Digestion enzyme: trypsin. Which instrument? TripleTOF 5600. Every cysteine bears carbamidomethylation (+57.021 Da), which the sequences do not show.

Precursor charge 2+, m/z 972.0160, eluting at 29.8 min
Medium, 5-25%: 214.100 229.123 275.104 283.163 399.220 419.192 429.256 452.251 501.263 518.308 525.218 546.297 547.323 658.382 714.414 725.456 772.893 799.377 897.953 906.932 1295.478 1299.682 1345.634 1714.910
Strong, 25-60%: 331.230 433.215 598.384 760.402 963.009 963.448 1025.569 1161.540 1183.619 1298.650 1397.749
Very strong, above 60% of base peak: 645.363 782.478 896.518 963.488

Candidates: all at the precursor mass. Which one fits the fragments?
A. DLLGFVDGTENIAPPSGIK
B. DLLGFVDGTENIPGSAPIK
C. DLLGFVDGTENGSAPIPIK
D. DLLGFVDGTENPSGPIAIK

D, which is DLLGFVDGTENPSGPIAIK. b and y ions with a match: 13 for A, 13 for B, 14 for C and 16 for D.

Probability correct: 0.99
Peaks accounted for:
331.230	y3 +AIK
598.384	y6 +GPI
782.478	y8 +PS
896.518	y9 +N
1025.569	y10 +E
1183.619	y12 +GT
1298.650	y13 +D
1397.749	y14 +V
772.893	y15²⁺ +F
1714.910	y17 +LG
399.220	b4
546.297	b5 +F
645.363	b6 +V
760.402	b7 +D
1161.540	b11
1345.634	b13 +PS
963.009	prec-H2O²⁺
963.488	prec-NH3²⁺
419.192	int GFVD
452.251	int PSGPI